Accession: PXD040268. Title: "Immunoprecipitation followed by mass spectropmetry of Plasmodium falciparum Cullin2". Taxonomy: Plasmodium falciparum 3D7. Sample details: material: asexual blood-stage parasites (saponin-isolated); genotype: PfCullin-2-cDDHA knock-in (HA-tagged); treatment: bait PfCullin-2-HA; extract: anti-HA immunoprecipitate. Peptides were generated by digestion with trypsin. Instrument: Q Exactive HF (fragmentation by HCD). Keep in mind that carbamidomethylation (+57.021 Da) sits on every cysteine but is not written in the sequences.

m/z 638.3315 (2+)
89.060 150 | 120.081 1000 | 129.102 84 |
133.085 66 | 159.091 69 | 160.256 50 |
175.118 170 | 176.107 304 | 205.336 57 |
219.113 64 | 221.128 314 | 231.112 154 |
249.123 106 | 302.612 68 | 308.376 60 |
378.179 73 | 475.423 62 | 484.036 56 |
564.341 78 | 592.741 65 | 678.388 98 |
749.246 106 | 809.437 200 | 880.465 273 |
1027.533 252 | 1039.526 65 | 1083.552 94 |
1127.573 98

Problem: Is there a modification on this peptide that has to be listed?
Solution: The answer is no.

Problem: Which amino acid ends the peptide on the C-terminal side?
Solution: Arginine, R.

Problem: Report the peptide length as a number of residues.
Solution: The peptide is 10 residues long.

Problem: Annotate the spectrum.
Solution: y1 +R at 175.118, y4 +YLI at 564.341, y5 +N at 678.388, y6 +M at 809.437, y7 +A at 880.465, y8 +F at 1027.533, b2 +FT at 249.123, b2-H2O at 231.112, b3-H2O at 378.179, b9-H2O at 1083.552, a2 at 221.128, int FA at 219.113, imm(F) at 120.081

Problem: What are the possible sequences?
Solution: FTFAMNYLIR [0.99]

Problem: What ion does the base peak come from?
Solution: m/z 120.081 is due to imm(F), that is, the immonium ion of phenylalanine.